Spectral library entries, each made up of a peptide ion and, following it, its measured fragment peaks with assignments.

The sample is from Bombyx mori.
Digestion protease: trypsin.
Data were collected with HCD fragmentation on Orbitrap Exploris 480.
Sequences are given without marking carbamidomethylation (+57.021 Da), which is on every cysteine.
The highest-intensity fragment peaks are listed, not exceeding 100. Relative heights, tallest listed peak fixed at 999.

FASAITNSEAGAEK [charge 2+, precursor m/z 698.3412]
#1 (906.416, 999) y(9)
#2 (191.118, 549) a(2)
#3 (219.113, 474) b(2)
#4 (1019.500, 388) y(10)
#5 (359.172, 332) b(4)-H2O
#6 (1177.571, 329) y(12)
#7 (805.371, 291) y(8)
#8 (306.145, 289) b(3)
#9 (288.135, 276) b(3)-H2O
#10 (475.253, 244) y(5)
#11 (691.326, 219) y(7)
#12 (404.215, 182) y(4)
#13 (169.134, 179)
#14 (1090.541, 177) y(11)
#15 (197.128, 129) int. IT-H2O
#16 (377.182, 128) b(4)
#17 (147.113, 125) y(1)
#18 (889.392, 109) y(9)-NH3
#19 (159.076, 103) int. AS
#20 (604.294, 99) y(6)
#21 (212.103, 98) int. ASA-H2O
#22 (331.176, 79)
#23 (462.271, 78)
#24 (1091.527, 76)
#25 (1134.477, 70)
#26 (1248.606, 69) y(13)
#27 (258.145, 66) y(2)-H2O
#28 (275.128, 63)
#29 (272.163, 62) int. SAI
#30 (888.399, 59) y(9)-H2O
#31 (157.134, 57) int. AI-CO
#32 (175.119, 57)
#33 (1035.402, 48)
#34 (877.435, 46)
#35 (292.057, 42)
#36 (1002.482, 41) y(10)-NH3
#37 (230.113, 41) int. ASA
#38 (373.209, 40) int. SAIT
#39 (349.189, 40) a(4)
#40 (245.130, 40)
#41 (634.340, 39)
#42 (673.314, 39) y(7)-H2O
#43 (788.347, 36) y(8)-NH3
#44 (216.097, 36) int. TN
#45 (472.256, 36) b(5)-H2O
#46 (215.139, 36) int. IT
#47 (444.261, 36)
#48 (473.238, 35)
#49 (276.158, 35) y(2)
#50 (724.290, 35)
#51 (347.195, 34) y(3)
#52 (631.260, 34)
#53 (343.198, 32) int. ASAI
#54 (315.204, 32)
#55 (660.297, 32)
#56 (258.105, 30)
#57 (445.252, 30)
#58 (970.357, 30)
#59 (681.331, 29)
#60 (1198.477, 28)
#61 (1160.556, 28) y(12)-NH3
#62 (296.195, 28)
#63 (244.167, 27)
#64 (414.161, 27)
#65 (260.140, 27)
#66 (530.227, 26)
#67 (217.137, 26)
#68 (287.176, 26)
#69 (185.128, 26) int. AI
#70 (419.228, 25)
#71 (460.220, 25)
#72 (760.315, 25)
#73 (1100.406, 25)
#74 (219.086, 25)
#75 (359.225, 25)
#76 (201.124, 25)
#77 (314.138, 25)
#78 (261.157, 24)
#79 (775.335, 24)
#80 (586.288, 24) y(6)-H2O
#81 (455.259, 24)
#82 (665.822, 23)
#83 (680.344, 23)
#84 (542.231, 23)
#85 (187.109, 22)
#86 (259.183, 22)
#87 (616.296, 22) y(13)-NH3 2+
#88 (325.192, 22)
#89 (641.350, 22)
#90 (294.149, 22)
#91 (580.282, 21) y(12)-H2O 2+
#92 (1001.489, 21) y(10)-H2O
#93 (355.199, 21)
#94 (1191.575, 21)
#95 (240.130, 21)
#96 (171.077, 21)
#97 (608.252, 21)
#98 (185.092, 21)
#99 (401.221, 20)
#100 (642.332, 20)
How sure: almost certain

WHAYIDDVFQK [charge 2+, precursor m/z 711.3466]
#1 (324.146, 999) b(2)
#2 (1100.553, 492)
#3 (159.092, 412) Imm-W
#4 (224.119, 341)
#5 (307.118, 302)
#6 (258.143, 290) y(2)-NH3
#7 (395.183, 284) b(3)
#8 (422.241, 271) y(3)
#9 (1099.553, 264)
#10 (619.311, 243) y(5)-NH3
#11 (1029.519, 234)
#12 (166.061, 230)
#13 (209.104, 221)
#14 (257.161, 185) y(2)-H2O
#15 (195.088, 184)
#16 (276.135, 171)
#17 (275.172, 160) y(2)
#18 (1028.515, 159)
#19 (1002.460, 142)
#20 (296.152, 129) a(2)
#21 (885.363, 129)
#22 (175.119, 128)
#23 (199.181, 125)
#24 (903.390, 122)
#25 (703.836, 119)
#26 (713.458, 109)
#27 (1198.622, 108)
#28 (522.314, 106)
#29 (985.436, 104)
#30 (799.407, 103)
#31 (927.462, 98)
#32 (752.364, 97)
#33 (181.109, 96)
#34 (902.388, 95)
#35 (865.448, 87)
#36 (1001.458, 81)
#37 (618.810, 77)
#38 (521.313, 76) y(4)
#39 (235.108, 76)
#40 (240.132, 75)
#41 (984.439, 75)
#42 (165.102, 74)
#43 (170.061, 74)
#44 (637.341, 73)
#45 (659.352, 72)
#46 (1149.533, 71)
#47 (695.330, 71)
#48 (647.357, 69)
#49 (686.325, 69)
#50 (1132.500, 69)
#51 (330.131, 65) int. DDV
#52 (815.380, 65)
#53 (571.295, 64)
#54 (344.145, 62) int. IDD
#55 (636.338, 61) y(5)
#56 (678.319, 60)
#57 (1098.546, 60) y(9)
#58 (387.204, 58)
#59 (884.358, 57)
#60 (1237.614, 57)
#61 (578.246, 56)
#62 (197.129, 56)
#63 (227.176, 54)
#64 (716.310, 54)
#65 (239.150, 53)
#66 (1040.547, 53)
#67 (507.208, 52) int. YIDD
#68 (559.253, 51)
#69 (713.332, 50)
#70 (169.134, 50)
#71 (751.363, 48) y(6)
#72 (1083.525, 47)
#73 (910.477, 47)
#74 (148.117, 47)
#75 (963.458, 46)
#76 (207.113, 44)
#77 (901.393, 43) b(7)
#78 (296.197, 43)
#79 (558.250, 43) b(4)
#80 (957.438, 42)
#81 (401.166, 42)
#82 (864.436, 41) y(7)
#83 (1027.497, 41) y(8)
#84 (610.800, 40)
#85 (201.124, 39)
#86 (956.444, 39)
#87 (272.165, 39)
#88 (680.388, 38)
#89 (770.337, 38)
#90 (1082.535, 38)
#91 (279.124, 38)
#92 (372.167, 38) int. HAY
#93 (610.300, 37)
#94 (715.311, 37)
#95 (787.371, 37)
#96 (367.235, 37)
#97 (560.248, 36)
#98 (677.316, 36)
#99 (565.236, 35)
#100 (651.324, 35)
How sure: almost certain

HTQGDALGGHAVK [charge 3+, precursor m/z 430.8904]
#1 (568.321, 999) y(6)
#2 (361.027, 666)
#3 (323.147, 665) int. GGHA
#4 (610.258, 627) b(6)
#5 (147.113, 519) y(1)
#6 (539.222, 518) b(5)
#7 (204.134, 377)
#8 (422.215, 359)
#9 (252.109, 328) int. GGH
#10 (360.029, 309)
#11 (285.134, 286)
#12 (239.114, 254) b(2)
#13 (592.248, 238) b(6)-H2O
#14 (359.030, 200)
#15 (343.016, 189)
#16 (521.209, 189) b(5)-H2O
#17 (582.264, 174) a(6)
#18 (257.141, 164)
#19 (681.406, 140) y(7)
#20 (317.219, 138) y(3)
#21 (202.126, 117)
#22 (294.182, 117)
#23 (149.045, 116)
#24 (234.145, 113)
#25 (424.194, 110) b(4)
#26 (201.123, 109)
#27 (136.076, 109)
#28 (344.977, 99)
#29 (342.021, 96)
#30 (412.185, 96)
#31 (284.665, 95) y(6) 2+
#32 (394.220, 94)
#33 (295.152, 92)
#34 (407.169, 91) b(4)-NH3
#35 (230.118, 89)
#36 (511.298, 89) y(5)
#37 (209.103, 87)
#38 (187.144, 87)
#39 (167.056, 86)
#40 (260.197, 86)
#41 (227.643, 76) y(4) 2+
#42 (195.088, 75)
#43 (266.122, 75)
#44 (157.134, 71)
#45 (436.231, 69)
#46 (341.020, 69)
#47 (454.277, 69) y(4)
#48 (175.119, 68)
#49 (535.299, 64)
#50 (487.727, 64) b(10) 2+
#51 (343.210, 62)
#52 (246.181, 61) y(2)
#53 (143.119, 60)
#54 (837.390, 59) b(9)
#55 (166.098, 58)
#56 (415.038, 58)
#57 (305.137, 58)
#58 (341.207, 57) y(7) 2+
#59 (270.114, 54) b(5) 2+
#60 (229.118, 54)
#61 (365.191, 53) int. LGGH
#62 (474.222, 53)
#63 (564.250, 53)
#64 (565.243, 51)
#65 (171.113, 49)
#66 (568.434, 47)
#67 (819.380, 47) b(9)-H2O
#68 (186.124, 47)
#69 (208.954, 45)
#70 (367.169, 45) b(3)
#71 (184.090, 44) b(3) 2+
#72 (550.309, 42)
#73 (575.216, 42)
#74 (421.733, 41)
#75 (337.198, 39)
#76 (282.630, 37)
#77 (256.154, 37) y(5) 2+
#78 (173.129, 35)
#79 (214.118, 35)
#80 (256.203, 35)
#81 (211.119, 35) a(2)
#82 (402.162, 35) int. TQGD
#83 (274.117, 33)
#84 (306.121, 32)
#85 (308.172, 32) int. HAV
#86 (603.336, 32)
#87 (234.098, 32)
#88 (408.234, 32)
#89 (478.721, 31) b(10)-H2O 2+
#90 (473.731, 30)
#91 (247.605, 30)
#92 (343.998, 30)
#93 (170.093, 30)
#94 (394.165, 30)
#95 (151.044, 30)
#96 (924.491, 30) y(10)
#97 (150.045, 30)
#98 (752.451, 29)
#99 (369.176, 29)
#100 (159.077, 29)
How sure: almost certain

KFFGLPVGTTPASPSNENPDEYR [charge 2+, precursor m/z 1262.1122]
#1 (1930.880, 999) y(18)
#2 (593.345, 672) b(5)
#3 (1475.643, 618) y(13)
#4 (565.350, 352) a(5)
#5 (1734.768, 289) y(16)
#6 (1220.520, 282) y(10)
#7 (467.225, 213) y(3)
#8 (679.305, 173) y(5)
#9 (1576.690, 166) y(14)
#10 (789.470, 146) b(7)
#11 (352.166, 146) int. FFG
#12 (1048.584, 140) b(10)
#13 (338.183, 126) y(2)
#14 (793.350, 125) y(6)
#15 (1307.552, 119) y(11)
#16 (1253.606, 117) precursor-NH3 2+
#17 (965.945, 110) y(18) 2+
#18 (1677.748, 102) y(15)
#19 (197.165, 101)
#20 (1736.721, 98)
#21 (175.119, 98) y(1)
#22 (1913.867, 91) y(18)-NH3
#23 (437.255, 89)
#24 (1678.730, 81)
#25 (465.250, 74) int. FFGL
#26 (423.241, 69) b(3)
#27 (947.536, 69) b(9)
#28 (1833.825, 67) y(17)
#29 (1303.709, 65) b(13)
#30 (761.473, 64) a(7)
#31 (1912.872, 64) y(18)-H2O
#32 (2100.989, 63) y(20)
#33 (405.229, 56) b(3)-H2O
#34 (231.149, 56)
#35 (438.239, 55)
#36 (318.182, 55) int. FGL
#37 (1253.113, 52) precursor-H2O 2+
#38 (575.335, 50) b(5)-H2O
#39 (846.490, 49) b(8)
#40 (446.277, 49)
#41 (576.322, 49) b(5)-NH3
#42 (1030.578, 49) b(10)-H2O
#43 (276.170, 47) b(2)
#44 (480.261, 45) b(4)
#45 (214.662, 45)
#46 (690.397, 44) b(6)
#47 (948.557, 42)
#48 (214.551, 40)
#49 (456.246, 39) int. PVGTT
#50 (248.175, 38) a(2)
#51 (1378.590, 38) y(12)
#52 (197.130, 38) int. PV
#53 (420.226, 37)
#54 (1217.656, 36)
#55 (295.145, 35) int. FF
#56 (922.396, 33) y(7)
#57 (1458.615, 32) y(13)-NH3
#58 (2249.058, 32) y(21) iso1
#59 (2043.959, 31) y(19)
#60 (254.149, 31) int. PVG
#61 (1244.596, 31)
#62 (1578.675, 31)
#63 (1886.859, 31)
#64 (1216.672, 31) b(12)
#65 (1933.790, 29)
#66 (1844.926, 29) b(18)
#67 (1254.572, 28)
#68 (401.259, 28)
#69 (1020.599, 27)
#70 (514.302, 27)
#71 (1036.435, 27) y(8)
#72 (1717.753, 26)
#73 (548.328, 26)
#74 (337.186, 26)
#75 (2057.983, 26)
#76 (647.395, 26)
#77 (1379.575, 26)
#78 (355.199, 25) int. PVGT
#79 (1532.646, 24)
#80 (776.316, 24) y(6)-NH3
#81 (1022.977, 24)
#82 (1679.697, 23)
#83 (1004.564, 23)
#84 (662.403, 23) a(6)
#85 (2057.006, 23) b(20)
#86 (1091.558, 22)
#87 (361.261, 22)
#88 (1835.790, 22)
#89 (418.280, 21)
#90 (929.523, 21) b(9)-H2O
#91 (957.436, 21) y(18)-NH3 2+
#92 (1464.660, 20)
#93 (738.320, 20) y(13) 2+
#94 (1203.504, 20) y(10)-NH3
#95 (1730.906, 19)
#96 (1716.794, 19)
#97 (258.162, 19) b(2)-H2O
#98 (2248.062, 19) y(21)
#99 (1457.632, 19) y(13)-H2O
#100 (259.143, 18) b(2)-NH3
How sure: almost certain

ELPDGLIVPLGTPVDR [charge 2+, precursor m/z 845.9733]
#1 (854.475, 999) y(8)
#2 (953.544, 396) y(9)
#3 (383.193, 286) int. LPDG
#4 (1066.630, 270) y(10)
#5 (175.119, 216) y(1)
#6 (270.109, 210) int. PDG
#7 (496.278, 204) int. PDGLI
#8 (355.199, 175) int. GTPV
#9 (215.139, 131) a(2)
#10 (595.347, 103) int. PDGLIV
#11 (213.087, 99) int. PD
#12 (468.284, 92)
#13 (866.396, 85)
#14 (625.321, 81) b(6)
#15 (494.226, 80) b(5)-H2O
#16 (1448.814, 76) y(14)
#17 (486.267, 71) y(4)
#18 (718.350, 65)
#19 (275.126, 63)
#20 (607.311, 62) b(6)-H2O
#21 (644.338, 59) y(6)
#22 (1236.738, 58) y(12)
#23 (567.352, 57)
#24 (287.136, 56)
#25 (837.464, 55) b(8)
#26 (829.416, 53)
#27 (337.188, 48)
#28 (512.235, 45) b(5)
#29 (597.329, 42) a(6)
#30 (159.092, 41)
#31 (738.410, 40) b(7)
#32 (197.128, 40) int. VP
#33 (243.134, 37) b(2)
#34 (1351.764, 37) y(13)
#35 (579.317, 36)
#36 (284.197, 35) int. GLI
#37 (836.470, 32) y(8)-H2O
#38 (1179.732, 32)
#39 (724.394, 31)
#40 (737.357, 31)
#41 (365.180, 30)
#42 (182.081, 29)
#43 (482.266, 28)
#44 (828.450, 26)
#45 (757.430, 26) y(7)
#46 (199.181, 25) int. LI-CO
#47 (838.454, 25)
#48 (185.092, 24) int. PD-CO
#49 (171.113, 23) int. GL
#50 (478.269, 23)
#51 (859.852, 22)
#52 (624.256, 22)
#53 (258.099, 21)
#54 (286.142, 21) int. DGL
#55 (303.213, 21)
#56 (587.316, 20) y(5)
#57 (461.204, 20)
#58 (853.307, 20)
#59 (183.149, 19) int. LP-CO
#60 (810.459, 19)
#61 (388.220, 18)
#62 (487.282, 18)
#63 (295.145, 18)
#64 (710.414, 17) a(7)
#65 (165.054, 17)
#66 (211.145, 17) int. LP
#67 (185.165, 17) int. IV-CO
#68 (466.227, 16)
#69 (158.092, 16) y(1)-NH3
#70 (719.341, 16)
#71 (227.176, 15) int. LI
#72 (1197.536, 15)
#73 (225.123, 15) b(2)-H2O
#74 (427.745, 15) y(8) 2+
#75 (201.123, 14)
#76 (680.362, 14)
#77 (326.171, 14) int. LPD
#78 (169.134, 14) int. VP-CO
#79 (936.524, 14) y(9)-NH3
#80 (293.114, 14)
#81 (729.346, 14)
#82 (267.115, 13)
#83 (268.165, 13) int. PLG
#84 (627.312, 13) y(6)-NH3
#85 (186.124, 13)
#86 (383.258, 13)
#87 (860.367, 13)
#88 (272.134, 13) y(2)-H2O
#89 (758.420, 13)
#90 (426.236, 12)
#91 (219.149, 12)
#92 (519.262, 12)
#93 (720.387, 12) b(7)-H2O
#94 (265.119, 12)
#95 (700.346, 12)
#96 (228.134, 12)
#97 (267.150, 12)
#98 (399.223, 12) int. DGLI
#99 (213.160, 12) int. IV
#100 (437.202, 12) b(4)-H2O
How sure: almost certain

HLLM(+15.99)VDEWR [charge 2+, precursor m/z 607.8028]
#1 (223.156, 999) a(2)
#2 (900.460, 897) y(7)-CH4SO
#3 (251.151, 826) b(2)
#4 (696.347, 701)
#5 (136.076, 565)
#6 (129.102, 524)
#7 (175.119, 506) y(1)
#8 (182.129, 395)
#9 (843.419, 389)
#10 (1013.548, 352) y(8)-CH4SO
#11 (147.113, 339)
#12 (361.199, 312) y(2)
#13 (964.460, 297) y(7)
#14 (844.465, 289)
#15 (583.247, 260)
#16 (787.372, 237) y(6)-CH4SO
#17 (173.129, 231)
#18 (346.225, 225) b(3)-H2O
#19 (130.086, 217)
#20 (757.252, 215)
#21 (130.066, 210)
#22 (315.205, 203)
#23 (200.103, 201)
#24 (490.246, 183) y(3)
#25 (159.091, 179) Imm-W
#26 (507.210, 173)
#27 (599.301, 158)
#28 (172.108, 144)
#29 (639.787, 140)
#30 (1006.478, 135)
#31 (520.256, 126)
#32 (485.786, 125)
#33 (185.093, 124)
#34 (704.339, 124) y(5)
#35 (245.129, 120)
#36 (818.402, 118)
#37 (169.097, 115)
#38 (247.145, 113)
#39 (1077.539, 113) y(8)
#40 (178.135, 112)
#41 (1116.537, 112)
#42 (575.806, 111) precursor-CH4SO 2+
#43 (170.060, 110)
#44 (851.372, 110) y(6)
#45 (970.579, 109)
#46 (141.102, 108)
#47 (158.093, 106) y(1)-NH3
#48 (138.067, 104)
#49 (288.203, 103)
#50 (157.097, 101)
#51 (169.134, 99)
#52 (557.222, 94)
#53 (167.096, 93)
#54 (197.129, 90)
#55 (721.349, 90)
#56 (171.113, 88)
#57 (322.194, 87)
#58 (486.294, 86)
#59 (185.165, 84)
#60 (364.233, 81) b(3)
#61 (284.057, 79)
#62 (257.125, 78)
#63 (198.088, 76)
#64 (129.066, 74)
#65 (283.142, 74)
#66 (648.346, 73)
#67 (348.680, 73)
#68 (201.124, 72)
#69 (548.719, 72)
#70 (199.181, 72)
#71 (240.098, 71)
#72 (199.108, 70)
#73 (345.191, 69)
#74 (605.271, 67) y(4)
#75 (157.134, 66)
#76 (470.179, 65)
#77 (226.120, 64)
#78 (200.140, 64)
#79 (249.161, 64)
#80 (957.343, 63)
#81 (548.227, 62)
#82 (372.644, 62)
#83 (518.729, 62)
#84 (1029.488, 62)
#85 (675.314, 62)
#86 (471.204, 61)
#87 (216.099, 60)
#88 (186.125, 59)
#89 (575.137, 58)
#90 (826.405, 57)
#91 (760.364, 57)
#92 (187.109, 57)
#93 (375.168, 57)
#94 (181.098, 56)
#95 (226.083, 56)
#96 (762.386, 56)
#97 (244.094, 55)
#98 (867.463, 55)
#99 (146.093, 54)
#100 (727.369, 53)
How sure: almost certain